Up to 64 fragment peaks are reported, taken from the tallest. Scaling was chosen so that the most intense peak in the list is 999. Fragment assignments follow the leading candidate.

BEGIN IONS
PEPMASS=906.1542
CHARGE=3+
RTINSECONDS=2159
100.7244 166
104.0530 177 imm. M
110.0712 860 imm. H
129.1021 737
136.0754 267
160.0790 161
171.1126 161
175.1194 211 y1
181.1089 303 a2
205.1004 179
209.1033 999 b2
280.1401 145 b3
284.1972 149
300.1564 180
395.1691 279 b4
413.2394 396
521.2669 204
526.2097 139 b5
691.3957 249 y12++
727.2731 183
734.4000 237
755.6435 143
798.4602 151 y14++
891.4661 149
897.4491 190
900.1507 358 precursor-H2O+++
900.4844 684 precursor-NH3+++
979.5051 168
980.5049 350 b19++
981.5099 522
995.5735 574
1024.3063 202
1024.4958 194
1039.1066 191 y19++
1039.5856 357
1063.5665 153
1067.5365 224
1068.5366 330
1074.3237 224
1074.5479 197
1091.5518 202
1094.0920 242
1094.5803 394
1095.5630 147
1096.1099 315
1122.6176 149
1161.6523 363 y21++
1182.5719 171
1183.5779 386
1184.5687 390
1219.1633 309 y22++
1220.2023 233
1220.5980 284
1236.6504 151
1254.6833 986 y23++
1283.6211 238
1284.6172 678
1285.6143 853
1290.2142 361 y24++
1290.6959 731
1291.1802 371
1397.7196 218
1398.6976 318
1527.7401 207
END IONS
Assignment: HAADMNSPALITLPESTPLILRAER
ID confidence: 90%
Molecular formula: C118H198N34O37S
Theoretical neutral mass: 2715.4378 Da
Precursor mass error: +1.1 ppm
Cleavages seen: 10 of 24
Neutral mass: 2715.441 Da

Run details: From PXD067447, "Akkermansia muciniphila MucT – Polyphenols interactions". The sample originates from Akkermansia muciniphila ATCC BAA-835. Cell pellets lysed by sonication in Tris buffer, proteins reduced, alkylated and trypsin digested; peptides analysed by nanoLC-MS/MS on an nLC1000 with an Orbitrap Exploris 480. Experimental condition: strain: MucT (ATCC BAA-835); material: cells; medium: basal medium; treatment: vehicle control; time: 12 h. Proteins were proteolysed with trypsin. Spectra were acquired by HCD fragmentation; the instrument was Orbitrap Exploris 480.